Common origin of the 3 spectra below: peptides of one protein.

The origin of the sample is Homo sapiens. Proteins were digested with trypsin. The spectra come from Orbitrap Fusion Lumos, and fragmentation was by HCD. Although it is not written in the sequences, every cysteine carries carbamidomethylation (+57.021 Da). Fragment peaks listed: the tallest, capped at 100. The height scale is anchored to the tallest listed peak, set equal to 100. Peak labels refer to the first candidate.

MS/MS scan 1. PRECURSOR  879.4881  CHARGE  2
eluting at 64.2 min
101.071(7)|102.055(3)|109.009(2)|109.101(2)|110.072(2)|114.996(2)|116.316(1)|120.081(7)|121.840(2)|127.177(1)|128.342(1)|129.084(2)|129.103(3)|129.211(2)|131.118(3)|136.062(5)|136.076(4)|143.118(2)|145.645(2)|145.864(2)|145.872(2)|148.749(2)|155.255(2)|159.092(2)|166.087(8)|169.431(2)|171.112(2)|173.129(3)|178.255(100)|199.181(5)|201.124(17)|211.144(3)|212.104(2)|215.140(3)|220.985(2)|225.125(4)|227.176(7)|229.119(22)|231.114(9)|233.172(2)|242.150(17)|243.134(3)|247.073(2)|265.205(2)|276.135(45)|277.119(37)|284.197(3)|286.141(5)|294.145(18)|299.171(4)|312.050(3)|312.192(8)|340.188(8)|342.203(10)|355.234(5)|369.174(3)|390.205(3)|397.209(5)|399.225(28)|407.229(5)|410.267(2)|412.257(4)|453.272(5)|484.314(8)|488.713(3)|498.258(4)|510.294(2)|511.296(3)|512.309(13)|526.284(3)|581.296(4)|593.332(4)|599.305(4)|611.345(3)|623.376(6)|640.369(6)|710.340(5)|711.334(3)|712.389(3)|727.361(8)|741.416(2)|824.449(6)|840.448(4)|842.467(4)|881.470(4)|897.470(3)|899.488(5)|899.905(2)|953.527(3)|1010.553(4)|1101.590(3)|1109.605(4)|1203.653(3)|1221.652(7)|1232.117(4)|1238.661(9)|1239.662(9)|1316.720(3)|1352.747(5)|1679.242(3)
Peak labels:
y1 166.087
y2 294.145
y3 407.229
b2 229.119
b3 342.203
b4 399.225
b5 512.309
b6 640.369
b7 741.416
b8 842.467
b9 899.488
b12 1238.661
y2-H2O 276.135
y2-NH3 277.119
y3-NH3 390.205
y10-NH3 1101.590
b8-H2O 824.449
b9-H2O 881.470
a2 201.124
a5 484.314
internal LLG 284.197
internal GIQ 299.171
internal PLE 340.188
internal LLQ 355.234
internal GPLE 397.209
internal LGIQ 412.257
internal PLEL 453.272
immonium Q 101.071
immonium E 102.055
immonium F 120.081
b12 M+1 1239.662
Rank 1: DLLGIQTTGPLELLQF [confident]

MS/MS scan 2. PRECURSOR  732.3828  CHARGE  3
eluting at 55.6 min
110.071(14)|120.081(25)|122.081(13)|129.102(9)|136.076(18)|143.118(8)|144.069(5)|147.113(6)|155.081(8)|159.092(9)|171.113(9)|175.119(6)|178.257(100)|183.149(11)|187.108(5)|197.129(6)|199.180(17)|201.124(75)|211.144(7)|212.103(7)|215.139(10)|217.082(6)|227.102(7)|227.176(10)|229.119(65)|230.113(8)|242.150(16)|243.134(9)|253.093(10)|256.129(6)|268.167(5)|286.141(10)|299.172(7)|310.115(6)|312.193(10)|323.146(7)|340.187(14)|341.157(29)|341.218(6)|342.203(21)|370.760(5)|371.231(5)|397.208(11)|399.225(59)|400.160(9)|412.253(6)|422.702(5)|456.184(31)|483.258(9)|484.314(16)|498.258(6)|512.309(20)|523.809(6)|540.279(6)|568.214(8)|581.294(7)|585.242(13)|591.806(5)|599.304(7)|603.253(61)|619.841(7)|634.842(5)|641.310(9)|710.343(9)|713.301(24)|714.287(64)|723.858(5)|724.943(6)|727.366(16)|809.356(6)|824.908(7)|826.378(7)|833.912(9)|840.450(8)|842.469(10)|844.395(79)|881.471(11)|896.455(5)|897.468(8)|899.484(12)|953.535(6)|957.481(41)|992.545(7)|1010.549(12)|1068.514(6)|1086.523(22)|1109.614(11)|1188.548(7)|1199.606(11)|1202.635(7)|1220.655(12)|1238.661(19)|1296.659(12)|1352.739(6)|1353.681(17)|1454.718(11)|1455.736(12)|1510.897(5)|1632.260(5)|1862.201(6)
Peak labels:
y3 341.157
y4 456.184
y5 603.253
y7 844.395
y7 2+ 422.702
y8 957.481
y9 1086.523
y10 1199.606
y11 1296.659
y12 1353.681
y13 1454.718
b2 229.119
b3 342.203
b4 399.225
b5 512.309
b8 842.469
b9 899.484
b11 1109.614
b12 1238.661
y3-H2O 323.146
y5-H2O 585.242
y6-H2O 713.301
y6-NH3 714.287
y7-H2O 826.378
y9-H2O 1068.514
y15-NH3 2+ 833.912
b9-H2O 881.471
b12-H2O 1220.655
a2 201.124
a4 371.231
a5 484.314
internal LG-CO 143.118
internal GP 155.081
internal LG 171.113
internal PL-CO 183.149
internal LL-CO 199.180
internal PL 211.144
internal QT-H2O 212.103
internal LE-CO 215.139
internal LL 227.176
internal QT 230.113
internal IQ 242.150
internal LE 243.134
internal DH 253.093
internal TGP 256.129
internal GPL 268.167
internal GIQ 299.172
internal DHG 310.115
internal PLE 340.187
internal GPLE 397.208
internal FDH 400.160
internal LGIQ 412.253
immonium H 110.071
immonium F 120.081
Rank 1: DLLGIQTTGPLELLQFDHGQ [confident]

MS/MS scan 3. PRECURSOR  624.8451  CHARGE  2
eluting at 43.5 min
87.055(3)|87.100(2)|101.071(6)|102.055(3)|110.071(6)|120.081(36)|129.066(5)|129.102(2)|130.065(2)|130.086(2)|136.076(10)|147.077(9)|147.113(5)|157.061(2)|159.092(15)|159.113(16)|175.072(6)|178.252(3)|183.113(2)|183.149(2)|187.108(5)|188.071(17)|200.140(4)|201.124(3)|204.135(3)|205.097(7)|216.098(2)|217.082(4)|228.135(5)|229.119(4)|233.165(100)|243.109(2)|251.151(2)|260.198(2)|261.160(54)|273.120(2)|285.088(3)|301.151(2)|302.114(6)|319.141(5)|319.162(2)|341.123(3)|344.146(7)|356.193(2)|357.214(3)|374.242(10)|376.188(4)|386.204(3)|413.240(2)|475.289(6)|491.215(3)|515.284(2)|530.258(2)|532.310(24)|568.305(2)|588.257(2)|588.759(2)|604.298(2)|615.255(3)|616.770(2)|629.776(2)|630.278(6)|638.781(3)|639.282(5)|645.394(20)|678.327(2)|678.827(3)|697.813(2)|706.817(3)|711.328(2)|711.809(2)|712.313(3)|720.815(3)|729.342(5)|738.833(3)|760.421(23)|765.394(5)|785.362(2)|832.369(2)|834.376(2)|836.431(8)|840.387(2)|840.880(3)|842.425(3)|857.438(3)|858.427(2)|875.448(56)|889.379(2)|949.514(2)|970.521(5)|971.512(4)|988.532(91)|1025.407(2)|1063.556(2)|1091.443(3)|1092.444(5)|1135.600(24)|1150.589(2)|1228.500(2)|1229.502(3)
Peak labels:
y1 147.113
y2 260.198
y4 475.289
y5 532.310
y6 645.394
y7 760.421
y9 988.532
y10 1135.600
y10 2+ 568.305
b2 261.160
b3 374.242
b5 604.298
b8 875.448
y1-H2O 129.102
y1-NH3 130.086
y3-NH3 357.214
y5-NH3 515.284
y8-NH3 858.427
y9-H2O 970.521
y9-NH3 971.512
b8-H2O 857.438
a2 233.165
internal NL-CO 200.140
internal LD-CO 201.124
internal TN 216.098
internal NL 228.135
internal LD 229.119
internal GTN 273.120
internal LDD 344.146
internal FLD 376.188
internal LGTN 386.204
internal FLDD 491.215
immonium N 87.055
immonium F 120.081
Rank 1: IFLDDLGTNLK [confident]

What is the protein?
Acyl-CoA dehydrogenase family member 10 (ACAD10, Q6JQN1).

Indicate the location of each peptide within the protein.
IFLDDLGTNLK (209-219), DLLGIQTTGPLELLQF (276-291), DLLGIQTTGPLELLQFDHGQ (276-295).

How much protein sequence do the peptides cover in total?
Together they cover 31 out of 1059 residues (3%).